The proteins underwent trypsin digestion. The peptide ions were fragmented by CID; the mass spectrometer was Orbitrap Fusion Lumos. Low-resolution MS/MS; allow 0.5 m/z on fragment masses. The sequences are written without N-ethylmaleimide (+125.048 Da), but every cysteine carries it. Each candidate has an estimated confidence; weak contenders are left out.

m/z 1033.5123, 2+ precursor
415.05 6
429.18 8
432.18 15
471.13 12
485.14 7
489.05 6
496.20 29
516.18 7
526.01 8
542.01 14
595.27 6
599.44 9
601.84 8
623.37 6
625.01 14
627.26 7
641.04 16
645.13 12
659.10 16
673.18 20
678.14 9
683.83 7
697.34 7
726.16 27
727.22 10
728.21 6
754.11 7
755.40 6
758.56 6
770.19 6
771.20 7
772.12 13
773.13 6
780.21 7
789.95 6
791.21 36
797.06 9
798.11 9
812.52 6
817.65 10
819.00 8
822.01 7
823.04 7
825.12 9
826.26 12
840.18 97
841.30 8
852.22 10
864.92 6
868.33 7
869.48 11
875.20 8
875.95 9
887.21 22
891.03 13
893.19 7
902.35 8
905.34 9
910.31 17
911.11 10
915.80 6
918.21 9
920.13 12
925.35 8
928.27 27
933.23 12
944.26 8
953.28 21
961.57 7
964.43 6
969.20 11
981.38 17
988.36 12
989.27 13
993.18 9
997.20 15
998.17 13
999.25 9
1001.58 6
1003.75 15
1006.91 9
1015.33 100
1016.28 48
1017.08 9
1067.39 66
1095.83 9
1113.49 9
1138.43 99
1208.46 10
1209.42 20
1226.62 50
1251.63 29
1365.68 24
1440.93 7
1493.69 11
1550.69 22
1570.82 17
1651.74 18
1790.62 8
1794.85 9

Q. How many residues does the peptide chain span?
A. 19 residues.

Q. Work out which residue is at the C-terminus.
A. Arginine, symbol R.

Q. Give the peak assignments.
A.
m/z 496.20: y4
m/z 625.01: y5 +E
m/z 726.16: y6 +T
m/z 840.18: y7 +N
m/z 953.28: y8 +I
m/z 1067.39: y9 +N
m/z 1138.43: y10 +A
m/z 1251.63: y11 +I
m/z 1365.68: y12 +N
m/z 1493.69: y13 +Q
m/z 1550.69: y14 +G
m/z 1651.74: y15 +T
m/z 826.26: y15²⁺
m/z 875.95: y16²⁺ +V
m/z 415.05: b4
m/z 516.18: b5 +T
m/z 928.27: b9
m/z 1113.49: b11 +AN
m/z 1226.62: b12 +I
m/z 1570.82: b15 +NTE
m/z 1790.62: b17 +GY
m/z 798.11: b8-NH3
m/z 910.31: b9-H2O
m/z 981.38: b10-H2O
m/z 1208.46: b12-H2O
m/z 1209.42: b12-NH3
m/z 673.18: a7
m/z 727.22: y6 M+1
m/z 841.30: y7 M+1
m/z 911.11: b9-H2O M+1

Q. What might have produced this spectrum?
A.
#1 SIDVTGQNIANINTEGYTR | 0.99

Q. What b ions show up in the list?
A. b4, b5, b9, b11, b12, b15 and b17.

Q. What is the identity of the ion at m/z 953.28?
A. The ion observed at m/z 953.28 is y8. It represents the last 8 residues (INTEGYTR), charge 1+.

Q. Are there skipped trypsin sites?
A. No site was missed.